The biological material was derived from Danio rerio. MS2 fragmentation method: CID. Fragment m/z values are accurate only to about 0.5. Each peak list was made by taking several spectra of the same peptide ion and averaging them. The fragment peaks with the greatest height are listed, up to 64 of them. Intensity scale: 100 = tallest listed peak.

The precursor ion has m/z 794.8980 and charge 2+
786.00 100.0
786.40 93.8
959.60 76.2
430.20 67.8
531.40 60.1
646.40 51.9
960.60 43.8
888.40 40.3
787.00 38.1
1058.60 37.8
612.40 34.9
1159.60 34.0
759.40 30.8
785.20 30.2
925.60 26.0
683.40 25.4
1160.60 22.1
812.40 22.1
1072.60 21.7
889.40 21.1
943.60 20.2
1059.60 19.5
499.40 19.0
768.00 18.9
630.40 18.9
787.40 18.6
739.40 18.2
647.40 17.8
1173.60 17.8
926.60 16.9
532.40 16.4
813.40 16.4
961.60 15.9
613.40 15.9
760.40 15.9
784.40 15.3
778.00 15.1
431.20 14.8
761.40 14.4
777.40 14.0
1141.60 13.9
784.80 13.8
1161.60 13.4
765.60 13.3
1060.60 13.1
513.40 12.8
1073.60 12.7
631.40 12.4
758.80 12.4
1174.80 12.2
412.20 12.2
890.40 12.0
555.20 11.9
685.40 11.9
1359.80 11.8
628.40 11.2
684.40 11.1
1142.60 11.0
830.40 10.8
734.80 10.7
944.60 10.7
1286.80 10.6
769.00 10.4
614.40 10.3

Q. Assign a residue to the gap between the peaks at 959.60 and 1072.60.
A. Subtraction gives 113.00, which matches the residue mass of leucine or isoleucine (L/I) (113.08).

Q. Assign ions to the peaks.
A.
mz,ion
430.20,y4
531.40,y5
646.40,y6
759.40,y7
888.40,y8
959.60,y9
1072.60,y10
1173.60,y11
1286.80,y12
630.40,b6
830.40,b8
943.60,b9
1058.60,b10
1159.60,b11
628.40,y6-18
612.40,b6-18
683.40,b7-18
812.40,b8-18
925.60,b9-18
1141.60,b11-18
786.00,prec-18^2
431.20,y4 M+1
532.40,y5 M+1
613.40,b6-18 M+1
647.40,y6 M+1
684.40,b7-18 M+1
760.40,y7 M+1
889.40,y8 M+1
926.60,b9-18 M+1
944.60,b9 M+1
960.60,y9 M+1
1059.60,b10 M+1
1073.60,y10 M+1
1142.60,b11-18 M+1
1160.60,b11 M+1

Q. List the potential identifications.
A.
* AC[Carbamidomethyl]ALTIAEIDTPGEK [99%]